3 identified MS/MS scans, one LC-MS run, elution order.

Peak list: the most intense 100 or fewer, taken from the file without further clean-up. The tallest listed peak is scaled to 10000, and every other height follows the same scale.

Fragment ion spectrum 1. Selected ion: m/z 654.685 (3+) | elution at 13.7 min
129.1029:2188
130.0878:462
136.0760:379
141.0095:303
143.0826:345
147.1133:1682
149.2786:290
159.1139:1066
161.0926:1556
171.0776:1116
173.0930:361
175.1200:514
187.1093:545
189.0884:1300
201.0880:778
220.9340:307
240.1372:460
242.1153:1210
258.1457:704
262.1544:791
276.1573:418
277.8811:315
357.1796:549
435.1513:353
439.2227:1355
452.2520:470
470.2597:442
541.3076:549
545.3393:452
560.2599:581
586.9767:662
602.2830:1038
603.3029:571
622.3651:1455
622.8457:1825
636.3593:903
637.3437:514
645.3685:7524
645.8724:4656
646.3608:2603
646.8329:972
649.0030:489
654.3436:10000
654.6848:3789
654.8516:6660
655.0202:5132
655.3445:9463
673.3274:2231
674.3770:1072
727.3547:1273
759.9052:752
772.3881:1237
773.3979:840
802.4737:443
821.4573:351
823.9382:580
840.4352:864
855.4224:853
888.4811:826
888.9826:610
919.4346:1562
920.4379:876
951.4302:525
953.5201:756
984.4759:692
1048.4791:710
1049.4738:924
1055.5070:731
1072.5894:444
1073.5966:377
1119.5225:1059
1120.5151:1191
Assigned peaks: y1 +R = 175.12 | y2 +S = 262.15 | y5 +AVL = 545.34 | y6 +E = 674.38 | y7 +K = 802.47 | y14++ = 759.91 | y15++ +K = 823.94 | y16++ +E = 888.48 | b2 +SV = 187.11 | a2 = 159.11 | p-NH3+++ = 649.00 | p+++ = 654.68 | p+++ M+1 = 655.02 | y16++ M+1 = 888.98
Matches:
#1 SVEKGKMEAAEKEAVLSR - 0.90
Looks chimeric with: TSAEM(ox)VAYYEK/2 at m/z 654.30, with y1 = 147.11 | b2 = 189.09 | y2 = 276.16 | y3 = 439.22 | y4 = 602.28 | y5 = 673.33 | y6 = 772.39 | y7 = 919.43

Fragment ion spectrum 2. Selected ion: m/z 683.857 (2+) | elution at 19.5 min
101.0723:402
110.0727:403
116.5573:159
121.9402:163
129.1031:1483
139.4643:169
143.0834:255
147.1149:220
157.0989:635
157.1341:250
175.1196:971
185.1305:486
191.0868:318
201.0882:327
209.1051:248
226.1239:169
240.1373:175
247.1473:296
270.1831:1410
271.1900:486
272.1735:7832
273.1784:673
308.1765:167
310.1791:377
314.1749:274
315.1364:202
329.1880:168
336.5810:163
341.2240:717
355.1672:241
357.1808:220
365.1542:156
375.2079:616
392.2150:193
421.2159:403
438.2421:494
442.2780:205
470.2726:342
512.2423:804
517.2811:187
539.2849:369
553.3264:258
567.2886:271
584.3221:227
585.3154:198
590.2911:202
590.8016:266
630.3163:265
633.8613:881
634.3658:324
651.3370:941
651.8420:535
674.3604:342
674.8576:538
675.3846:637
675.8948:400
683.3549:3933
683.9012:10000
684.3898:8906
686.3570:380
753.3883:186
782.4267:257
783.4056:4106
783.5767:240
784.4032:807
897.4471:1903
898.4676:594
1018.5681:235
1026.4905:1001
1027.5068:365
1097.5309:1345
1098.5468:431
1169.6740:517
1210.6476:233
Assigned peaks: y1 +R = 175.12 | y2 +P = 272.17 | y6 = 686.36 | y7 +P = 783.41 | y8 +N = 897.45 | y9 +E = 1026.49 | y10 +A = 1097.53 | b2 +GV = 157.10 | b3 +L = 270.18 | b4 +A = 341.22 | b6-NH3 = 567.29 | a2 = 129.10 | p-H2O++ = 674.86 | int. LA-CO = 157.13 | int. LA = 185.13 | int. AE = 201.09 | int. LAE = 314.17 | int. PGEID = 512.24 | y2 M+1 = 273.18 | y7 M+1 = 784.40
Matches:
#1 GVLAENPGEIDPR - 0.99

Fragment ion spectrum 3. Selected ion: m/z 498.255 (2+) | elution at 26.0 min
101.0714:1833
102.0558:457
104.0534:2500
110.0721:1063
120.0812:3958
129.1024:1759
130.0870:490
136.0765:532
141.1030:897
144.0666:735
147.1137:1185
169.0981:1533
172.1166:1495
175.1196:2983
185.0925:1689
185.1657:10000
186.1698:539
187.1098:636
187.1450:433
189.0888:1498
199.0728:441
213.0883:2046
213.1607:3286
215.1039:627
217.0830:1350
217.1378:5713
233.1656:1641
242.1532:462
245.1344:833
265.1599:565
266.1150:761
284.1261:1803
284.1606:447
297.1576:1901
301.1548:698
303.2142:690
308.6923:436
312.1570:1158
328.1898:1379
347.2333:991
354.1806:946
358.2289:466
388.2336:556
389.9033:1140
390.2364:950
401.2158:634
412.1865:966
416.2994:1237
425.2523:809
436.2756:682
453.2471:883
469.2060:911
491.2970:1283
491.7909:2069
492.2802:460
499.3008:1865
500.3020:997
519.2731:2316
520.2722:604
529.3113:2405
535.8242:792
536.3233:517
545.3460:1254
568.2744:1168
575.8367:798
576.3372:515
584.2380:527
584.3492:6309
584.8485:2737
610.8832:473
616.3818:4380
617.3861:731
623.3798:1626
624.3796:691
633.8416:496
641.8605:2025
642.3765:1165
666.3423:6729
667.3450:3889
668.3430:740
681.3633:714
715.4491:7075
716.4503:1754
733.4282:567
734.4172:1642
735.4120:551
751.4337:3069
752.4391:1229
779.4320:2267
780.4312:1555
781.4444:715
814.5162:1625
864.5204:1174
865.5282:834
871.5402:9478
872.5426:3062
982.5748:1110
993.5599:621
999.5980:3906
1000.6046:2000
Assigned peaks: y1 +R = 175.12 | y3 +NV = 388.23 | y4 +M = 519.27 | y5 +F = 666.34 | y6 +I = 779.43 | b2 +DT = 217.08 | b2-H2O = 199.07 | b3-H2O = 312.16 | a2 = 189.09 | M immonium = 104.05 | F immonium = 120.08 | y4 M+1 = 520.27 | y5 M+1 = 667.35 | y5 M+2 = 668.34
Matches:
#1 DTIFMNVR - 0.99
Looks chimeric with: LVDPAQGVVAELKR/3 at m/z 498.96, with b2 = 213.16 | y2 = 303.21 | b3 = 328.19 | y3 = 416.30 | y4 = 545.35 | y5 = 616.38 | b7 = 681.36 | y6 = 715.45 | b8 = 780.43 | y7 = 814.52 | y8 = 871.54 | y9 = 999.60

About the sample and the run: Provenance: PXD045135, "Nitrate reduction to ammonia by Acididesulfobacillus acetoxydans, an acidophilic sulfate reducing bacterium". Species sampled: Acididesulfobacillus acetoxydans. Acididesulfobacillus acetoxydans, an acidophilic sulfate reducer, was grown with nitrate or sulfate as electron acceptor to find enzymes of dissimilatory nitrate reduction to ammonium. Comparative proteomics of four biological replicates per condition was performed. Sample conditions: strain: DSM 29876; material: cells; medium: anoxic basal medium with glycerol and yeast extract; time: mid-exponential phase; treatment: nitrate as electron acceptor (20 mM nitrate). Proteins were cut into peptides with trypsin. The fragmentation method was HCD, and the measurements were made on Orbitrap Exploris 480.